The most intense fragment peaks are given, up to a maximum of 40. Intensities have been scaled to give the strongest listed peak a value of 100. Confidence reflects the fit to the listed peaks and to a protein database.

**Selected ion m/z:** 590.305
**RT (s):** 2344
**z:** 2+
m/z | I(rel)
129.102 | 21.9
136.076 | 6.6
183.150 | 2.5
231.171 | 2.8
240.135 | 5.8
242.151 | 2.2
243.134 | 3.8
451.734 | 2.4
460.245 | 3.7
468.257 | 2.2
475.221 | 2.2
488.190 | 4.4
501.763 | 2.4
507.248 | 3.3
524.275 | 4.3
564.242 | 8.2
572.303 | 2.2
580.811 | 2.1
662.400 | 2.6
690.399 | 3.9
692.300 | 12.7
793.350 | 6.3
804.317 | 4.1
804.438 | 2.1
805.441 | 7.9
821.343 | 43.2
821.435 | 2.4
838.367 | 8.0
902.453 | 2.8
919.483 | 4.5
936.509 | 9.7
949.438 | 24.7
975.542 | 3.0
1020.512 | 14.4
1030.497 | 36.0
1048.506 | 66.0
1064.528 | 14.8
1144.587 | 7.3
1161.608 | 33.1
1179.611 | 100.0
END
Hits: {"RDYEQEKVL": 0.99}
PTMs: none
Chemical formula: C51H82N14O18
Matched intensity: 46%
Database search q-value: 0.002
Protein's organism: Homo sapiens
Residues whose order the peaks leave open: R1-E4
Matched peaks:
mz,ion
231.17,y2
564.24,b4
692.30,b5
821.34,b6
949.44,b7
475.22,b7²⁺
1048.51,b8
804.32,b6-NH3
1030.50,b8-H2O
793.35,a6
1020.51,a8
136.08,imm. Y

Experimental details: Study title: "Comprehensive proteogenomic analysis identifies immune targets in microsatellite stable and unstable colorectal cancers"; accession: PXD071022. Species sampled: Homo sapiens. Recorded for this sample: material: primary tumor tissue (large intestine); clinical group: colorectal adenocarcinoma; extract: HLA class I peptides (W6/32 immunoprecipitation). Note that the peptides were measured with no protease digestion. The instrument used was Orbitrap Ascend.